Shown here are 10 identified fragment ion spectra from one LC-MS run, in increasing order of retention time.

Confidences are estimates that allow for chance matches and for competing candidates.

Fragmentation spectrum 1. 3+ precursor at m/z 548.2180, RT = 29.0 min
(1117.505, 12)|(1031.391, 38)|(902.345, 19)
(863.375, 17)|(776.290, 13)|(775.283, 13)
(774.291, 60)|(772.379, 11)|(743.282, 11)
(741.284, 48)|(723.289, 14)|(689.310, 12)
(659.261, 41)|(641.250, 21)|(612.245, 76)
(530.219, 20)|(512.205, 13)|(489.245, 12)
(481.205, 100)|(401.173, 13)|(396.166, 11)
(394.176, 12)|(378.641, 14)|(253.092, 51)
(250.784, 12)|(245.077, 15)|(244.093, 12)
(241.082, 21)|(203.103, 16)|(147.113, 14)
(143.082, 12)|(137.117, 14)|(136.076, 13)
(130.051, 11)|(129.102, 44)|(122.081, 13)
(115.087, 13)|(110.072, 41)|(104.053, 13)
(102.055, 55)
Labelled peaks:
y1 +K	147.113
y3 +SC[Carbamidomethyl]	394.176
y4 +S	481.205
y5 +M	612.245
y6 +E	741.284
b3 +ERD	401.173
b4 +E	530.219
b5 +E	659.261
b6 +N[Deamidated]	774.291
b7 +Q	902.345
b8 +E	1031.391
y1-H2O	129.102
y6-H2O	723.289
b4-H2O	512.205
b5-H2O	641.250
b6-H2O++	378.641
a1	102.055
int. N[Deamidated]Q	244.093
int. DE	245.077
imm M	104.053
Sequence: ERDEEN[Deamidated]QEMSSC[Carbamidomethyl]K, 0.95

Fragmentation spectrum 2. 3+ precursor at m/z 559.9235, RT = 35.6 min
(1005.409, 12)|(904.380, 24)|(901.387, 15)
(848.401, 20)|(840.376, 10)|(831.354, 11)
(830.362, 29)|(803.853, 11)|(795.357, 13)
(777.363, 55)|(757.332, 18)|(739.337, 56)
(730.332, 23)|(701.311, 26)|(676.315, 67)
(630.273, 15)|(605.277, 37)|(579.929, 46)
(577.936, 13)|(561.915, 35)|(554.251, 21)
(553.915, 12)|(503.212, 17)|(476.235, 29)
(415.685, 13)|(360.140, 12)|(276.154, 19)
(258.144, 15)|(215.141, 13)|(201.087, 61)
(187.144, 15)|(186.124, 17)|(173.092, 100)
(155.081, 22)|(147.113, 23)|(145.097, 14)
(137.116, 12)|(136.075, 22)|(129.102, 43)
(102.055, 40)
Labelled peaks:
y1 +K	147.113
y2 +E	276.154
y4 +AE	476.235
y5 +E	605.277
y6 +A	676.315
y7 +T	777.363
y8 +A	848.401
y14++	739.337
y15++ +E	803.853
b2 +AE	201.087
b7	701.311
b8++ +E	415.685
b9 +A	901.387
y1-H2O	129.102
y2-H2O	258.144
y14-H2O++	730.332
a2	173.092
p-H2O+++	553.915
int. GK	186.124
imm E	102.055
p-H2O+++ isotope	554.251
Sequence: AEGKEGEEATAEAEEK, 0.99

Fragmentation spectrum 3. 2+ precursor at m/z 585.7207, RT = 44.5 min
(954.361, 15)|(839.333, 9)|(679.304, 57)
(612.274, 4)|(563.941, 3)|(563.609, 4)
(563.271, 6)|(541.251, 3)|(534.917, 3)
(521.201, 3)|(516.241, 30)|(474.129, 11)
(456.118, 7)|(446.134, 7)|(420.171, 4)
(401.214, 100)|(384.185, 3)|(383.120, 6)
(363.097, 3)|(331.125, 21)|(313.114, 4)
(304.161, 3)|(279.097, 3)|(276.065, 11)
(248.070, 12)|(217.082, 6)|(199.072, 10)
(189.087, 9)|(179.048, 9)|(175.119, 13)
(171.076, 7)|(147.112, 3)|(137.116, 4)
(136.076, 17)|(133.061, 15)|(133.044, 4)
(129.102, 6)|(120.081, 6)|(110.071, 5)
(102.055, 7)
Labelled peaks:
y1 +R	175.119
y2 +E	304.161
y3 +P	401.214
y4 +D	516.241
y5 +Y	679.304
y6 +C[Carbamidomethyl]	839.333
y6++	420.171
y7 +N[Deamidated]	954.361
y8++ +S	521.201
b2 +ES	217.082
y3-NH3	384.185
b2-H2O	199.072
b4-H2O	474.129
a1	102.055
a2	189.087
int. N[Deamidated]C[Carbamidomethyl]-CO	248.070
int. N[Deamidated]C[Carbamidomethyl]	276.065
int. YD	279.097
int. SN[Deamidated]C[Carbamidomethyl]	363.097
imm C(cam)	133.044
imm Y	136.076
Sequence: ESN[Deamidated]C[Carbamidomethyl]YDPER, 0.99

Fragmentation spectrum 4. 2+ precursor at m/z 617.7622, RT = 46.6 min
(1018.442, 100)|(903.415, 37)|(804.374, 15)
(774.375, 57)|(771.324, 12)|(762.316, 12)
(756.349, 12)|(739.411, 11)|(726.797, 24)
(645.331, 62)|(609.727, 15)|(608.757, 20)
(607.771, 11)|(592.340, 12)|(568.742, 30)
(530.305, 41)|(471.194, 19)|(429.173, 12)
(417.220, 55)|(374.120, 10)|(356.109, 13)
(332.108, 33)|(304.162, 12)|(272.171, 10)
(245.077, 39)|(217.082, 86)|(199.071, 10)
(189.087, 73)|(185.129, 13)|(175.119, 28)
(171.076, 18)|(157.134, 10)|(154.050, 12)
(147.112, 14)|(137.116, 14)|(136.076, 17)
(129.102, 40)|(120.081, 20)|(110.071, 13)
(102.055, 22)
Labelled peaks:
y1 +R	175.119
y4 +GNA	417.220
y5 +L	530.305
y6 +D	645.331
y7 +E	774.375
y8 +E	903.415
y9 +D	1018.442
b2 +SE	217.082
b3 +D	332.108
b2-H2O	199.071
a2	189.087
p-H2O++	608.757
int. ED	245.077
int. EDE-H2O	356.109
int. EDE	374.120
imm E	102.055
Sequence: SEDEEDLGNAR, 0.99

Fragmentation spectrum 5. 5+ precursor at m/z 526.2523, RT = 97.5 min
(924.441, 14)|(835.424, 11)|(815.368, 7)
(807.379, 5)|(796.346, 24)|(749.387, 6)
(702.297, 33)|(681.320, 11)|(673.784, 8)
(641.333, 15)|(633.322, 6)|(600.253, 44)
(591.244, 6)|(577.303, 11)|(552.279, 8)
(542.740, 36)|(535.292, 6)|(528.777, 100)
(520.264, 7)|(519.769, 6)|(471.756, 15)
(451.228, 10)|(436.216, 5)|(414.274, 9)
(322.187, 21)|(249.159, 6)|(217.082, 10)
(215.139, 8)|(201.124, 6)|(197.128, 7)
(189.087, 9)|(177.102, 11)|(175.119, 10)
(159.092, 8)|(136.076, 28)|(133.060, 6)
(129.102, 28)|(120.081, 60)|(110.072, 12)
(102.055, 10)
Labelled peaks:
y1 +R	175.119
y2 +F	322.187
y3 +E	451.228
y4 +T	552.279
y5 +E	681.320
y6 +D	796.346
y7 +K	924.441
y8++ +C[Carbamidomethyl]	542.740
y9++ +N[Deamidated]	600.253
y10++ +F	673.784
y11++ +G	702.297
b4	414.274
b8++	471.756
b9++ +N	528.777
b10++ +P	577.303
b12++ +AG	641.333
y9-H2O++	591.244
b9-H2O++	519.769
b9-NH3++	520.264
int. LT-H2O	197.128
int. LT	215.139
imm E	102.055
imm H	110.072
imm F	120.081
imm Y	136.076
Sequence: KLTALDYHNPAGFN[Deamidated]C[Carbamidomethyl]KDETEFR, 0.99

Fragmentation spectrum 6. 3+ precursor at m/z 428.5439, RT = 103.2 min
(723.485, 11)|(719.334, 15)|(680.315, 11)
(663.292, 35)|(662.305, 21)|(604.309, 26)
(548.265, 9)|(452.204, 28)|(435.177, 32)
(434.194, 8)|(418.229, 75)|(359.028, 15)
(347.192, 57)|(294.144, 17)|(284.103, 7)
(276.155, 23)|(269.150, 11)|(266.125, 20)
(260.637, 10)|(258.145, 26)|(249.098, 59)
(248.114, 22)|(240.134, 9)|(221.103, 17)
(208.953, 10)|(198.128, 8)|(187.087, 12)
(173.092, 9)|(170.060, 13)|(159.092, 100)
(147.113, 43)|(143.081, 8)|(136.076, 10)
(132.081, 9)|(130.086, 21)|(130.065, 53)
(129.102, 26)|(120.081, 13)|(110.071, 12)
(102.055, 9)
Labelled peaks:
y1 +K	147.113
y2 +E	276.155
y3 +A	347.192
y4 +A	418.229
y5 +W	604.309
y6 +D	719.334
b2 +QH	266.125
b3 +W	452.204
b5 +LD	680.315
y1-H2O	129.102
y1-NH3	130.086
y2-H2O	258.145
y5-NH3++	294.144
b2-H2O	248.114
b2-NH3	249.098
b3-H2O	434.194
b3-NH3	435.177
b4-NH3	548.265
b5-H2O	662.305
b5-NH3	663.292
int. AA	143.081
imm E	102.055
imm H	110.071
imm W	159.092
Sequence: QHWLDWAAEK, 0.99

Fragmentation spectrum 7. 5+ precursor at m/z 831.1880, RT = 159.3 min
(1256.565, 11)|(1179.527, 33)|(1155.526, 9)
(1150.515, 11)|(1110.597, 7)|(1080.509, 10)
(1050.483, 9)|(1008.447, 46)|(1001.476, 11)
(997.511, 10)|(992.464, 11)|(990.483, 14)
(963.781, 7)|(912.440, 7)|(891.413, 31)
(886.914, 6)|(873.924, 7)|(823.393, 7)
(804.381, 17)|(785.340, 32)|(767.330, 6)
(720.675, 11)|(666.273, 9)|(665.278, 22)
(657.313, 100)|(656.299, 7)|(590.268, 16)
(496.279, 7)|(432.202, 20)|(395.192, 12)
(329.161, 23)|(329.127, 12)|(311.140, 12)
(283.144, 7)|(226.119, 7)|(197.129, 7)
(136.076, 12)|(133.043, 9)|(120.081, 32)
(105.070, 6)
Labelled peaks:
y3 +PC[Carbamidomethyl]R	432.202
y5 +PQ	657.313
y5++	329.161
y6 +F	804.381
y7 +S	891.413
y8 +V	990.483
y9 +C[Carbamidomethyl]	1150.515
b6	656.299
b7 +E	785.340
b10 +PPA	1050.483
b11 +E	1179.527
b11++	590.268
b16++	886.914
b26+++	963.781
b7-H2O	767.330
b18-H2O++	992.464
int. PV	197.129
int. QP	226.119
int. FY-CO	283.144
int. FY	311.140
int. EPPA	395.192
imm F	120.081
imm C(cam)	133.043
imm Y	136.076
Sequence: ERPGSEEPPAEPVSFYTQPFSHYGQALC[Carbamidomethyl]VSFPQPC[Carbamidomethyl]R, 0.90

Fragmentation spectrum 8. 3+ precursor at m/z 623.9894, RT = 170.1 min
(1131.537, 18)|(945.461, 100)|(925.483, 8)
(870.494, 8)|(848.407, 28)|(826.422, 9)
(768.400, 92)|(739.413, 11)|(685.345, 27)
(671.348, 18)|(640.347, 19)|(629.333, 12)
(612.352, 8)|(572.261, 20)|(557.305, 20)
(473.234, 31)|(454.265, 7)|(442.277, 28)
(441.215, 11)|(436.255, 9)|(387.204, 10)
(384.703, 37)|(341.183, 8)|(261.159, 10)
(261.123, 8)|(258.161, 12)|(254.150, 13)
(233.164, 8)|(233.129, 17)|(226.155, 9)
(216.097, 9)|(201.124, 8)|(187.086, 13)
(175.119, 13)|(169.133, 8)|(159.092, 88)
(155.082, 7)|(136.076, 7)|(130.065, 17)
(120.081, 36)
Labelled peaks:
y1 +R	175.119
y4 +MHE	572.261
y5 +L	685.345
y6 +Y	848.407
y7 +P	945.461
y7++	473.234
y8 +W	1131.537
b3 +VPG	254.150
b7	739.413
a2	169.133
a3	226.155
int. PG	155.082
int. SL	201.124
int. PY-CO	233.129
int. PY	261.123
int. PGVS	341.183
int. SLW	387.204
int. PGVSL	454.265
int. PGVSLW	640.347
imm Y	136.076
imm W	159.092
Sequence: VPGVSLWWPYLMHER, 0.99

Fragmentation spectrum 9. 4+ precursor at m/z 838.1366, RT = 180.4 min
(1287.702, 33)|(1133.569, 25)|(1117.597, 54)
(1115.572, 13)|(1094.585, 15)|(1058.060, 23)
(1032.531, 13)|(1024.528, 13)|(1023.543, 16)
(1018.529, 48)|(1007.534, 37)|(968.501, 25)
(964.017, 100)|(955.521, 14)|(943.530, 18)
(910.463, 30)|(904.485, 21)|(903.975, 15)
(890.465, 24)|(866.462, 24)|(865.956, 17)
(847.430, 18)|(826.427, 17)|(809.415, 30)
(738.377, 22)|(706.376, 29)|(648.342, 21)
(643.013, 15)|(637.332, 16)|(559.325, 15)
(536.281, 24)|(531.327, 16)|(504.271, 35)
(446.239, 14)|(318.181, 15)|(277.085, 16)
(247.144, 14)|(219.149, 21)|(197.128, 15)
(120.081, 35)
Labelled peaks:
y4	536.281
y5 +T	637.332
y6 +T	738.377
y7 +A	809.415
y8 +T	910.463
y9 +L	1023.543
y10 +A	1094.585
y16++	865.956
y18++ +PV	964.017
y18+++	643.013
y19++ +S	1007.534
y20++ +T	1058.060
y21++ +D	1115.572
b2 +M[Oxidation]E	277.085
int. PV	197.128
y16++ isotope	866.462
Sequence: M[Oxidation]ETYC[Carbamidomethyl]SSGSTDTSPVIDAVTHALTATTPYTR, 0.90

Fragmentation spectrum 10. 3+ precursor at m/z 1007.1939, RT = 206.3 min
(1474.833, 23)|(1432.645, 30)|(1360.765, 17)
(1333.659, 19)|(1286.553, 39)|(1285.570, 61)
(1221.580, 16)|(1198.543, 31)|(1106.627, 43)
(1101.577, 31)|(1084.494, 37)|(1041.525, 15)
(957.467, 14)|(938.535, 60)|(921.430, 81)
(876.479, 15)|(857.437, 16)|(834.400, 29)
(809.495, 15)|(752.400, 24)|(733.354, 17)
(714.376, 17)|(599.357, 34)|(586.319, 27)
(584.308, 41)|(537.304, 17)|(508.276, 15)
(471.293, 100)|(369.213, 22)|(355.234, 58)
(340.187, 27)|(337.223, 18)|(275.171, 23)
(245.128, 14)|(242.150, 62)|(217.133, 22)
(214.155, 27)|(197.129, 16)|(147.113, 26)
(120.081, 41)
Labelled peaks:
y1 +K	147.113
y2 +Q	275.171
y4 +PV	471.293
y5 +D	586.319
y6 +M[Oxidation]	733.354
y7 +T	834.400
y8 +S	921.430
y9 +Y	1084.494
y10 +N	1198.543
y11 +S	1285.570
y12 +F	1432.645
y17++	957.467
y19++ +PA	1041.525
b2 +QI	242.150
b3 +L	355.234
b5 +PF	599.357
b7 +PL	809.495
b8 +E	938.535
b10 +PA	1106.627
b14	1474.833
y8-CH4SO	857.437
y11-CH4SO	1221.580
b3-H2O	337.223
a2	214.155
int. PV	197.129
int. PF-CO	217.133
int. PF	245.128
int. PLE	340.187
int. PTLG	369.213
int. PLEPA	508.276
int. PAPTLG	537.304
int. PFPLE	584.308
imm F	120.081
Sequence: QILPFPLEPAPTLGLFSNYSTM[Oxidation]DPVQK, 0.98

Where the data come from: Sampled organism(s): Homo sapiens. Sample details: material: prostate tissue, FFPE radical prostatectomy; extract: whole cell protein extract, FASP digest; method: super-SILAC spike-in, SAX fractionation, Q Exactive. Protein digestion was performed with trypsin. Fragmented using HCD.